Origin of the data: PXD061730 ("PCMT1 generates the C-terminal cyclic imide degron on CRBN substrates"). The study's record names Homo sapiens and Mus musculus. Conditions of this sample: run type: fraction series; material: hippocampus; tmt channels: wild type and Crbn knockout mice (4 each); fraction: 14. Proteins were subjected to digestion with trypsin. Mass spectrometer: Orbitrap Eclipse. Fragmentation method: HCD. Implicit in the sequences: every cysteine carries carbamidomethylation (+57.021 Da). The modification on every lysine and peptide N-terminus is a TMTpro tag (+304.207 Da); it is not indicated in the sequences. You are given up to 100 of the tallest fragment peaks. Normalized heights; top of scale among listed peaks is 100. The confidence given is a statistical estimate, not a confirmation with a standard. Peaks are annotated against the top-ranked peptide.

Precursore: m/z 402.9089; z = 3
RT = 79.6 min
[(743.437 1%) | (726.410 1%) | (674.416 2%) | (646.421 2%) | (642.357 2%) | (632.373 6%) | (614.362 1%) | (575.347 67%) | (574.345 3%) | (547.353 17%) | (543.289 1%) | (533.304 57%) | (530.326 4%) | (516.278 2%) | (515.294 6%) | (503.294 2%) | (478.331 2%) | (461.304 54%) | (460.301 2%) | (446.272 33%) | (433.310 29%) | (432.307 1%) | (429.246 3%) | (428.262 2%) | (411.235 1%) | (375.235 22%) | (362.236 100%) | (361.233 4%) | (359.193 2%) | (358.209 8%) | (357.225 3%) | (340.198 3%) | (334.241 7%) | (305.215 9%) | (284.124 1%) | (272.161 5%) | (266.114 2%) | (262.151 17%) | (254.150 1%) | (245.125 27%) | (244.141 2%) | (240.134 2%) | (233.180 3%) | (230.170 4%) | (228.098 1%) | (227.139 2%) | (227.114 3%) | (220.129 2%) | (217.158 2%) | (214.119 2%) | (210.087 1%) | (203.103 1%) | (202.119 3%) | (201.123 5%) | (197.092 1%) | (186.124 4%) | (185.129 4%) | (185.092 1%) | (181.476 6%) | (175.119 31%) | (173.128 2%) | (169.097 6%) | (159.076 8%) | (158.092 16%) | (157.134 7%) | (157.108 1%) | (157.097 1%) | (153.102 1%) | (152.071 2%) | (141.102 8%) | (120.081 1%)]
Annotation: y1-H2O at 157.108, int AL-CO at 157.134, y1-NH3 at 158.092, int SA at 159.076, int LS-CO at 173.128, y1 at 175.119, int AL at 185.129, int VN-CO at 186.124, int LS at 201.123, int VN at 214.119, y2-H2O at 244.141, y2-NH3 at 245.125, int SAL-H2O at 254.150, y2 at 262.151, int SAL at 272.161, whole tag at 305.215, a1 at 334.241, y3-H2O at 357.225, y3-NH3 at 358.209, int SALS at 359.193, b1 at 362.236, y3 at 375.235, y4-H2O at 428.262, y4-NH3 at 429.246, a2 at 433.310, y4 at 446.272, b2 at 461.304, y5-H2O at 515.294, y5-NH3 at 516.278, y5 at 533.304, a3 at 547.353, b3 at 575.347, y6-H2O at 614.362, y6 at 632.373, a4 at 646.421, b4 at 674.416, b5-H2O at 743.437
Matches:
1. GVNVSALSR [99%]
Molecular formula: C45[13C]7H92N14[15N]2O16 | Theoretical neutral mass: 1205.7053 Da | Precursor error: -0.3 ppm | Intensity explained: 87% | Stretches of unproven order: none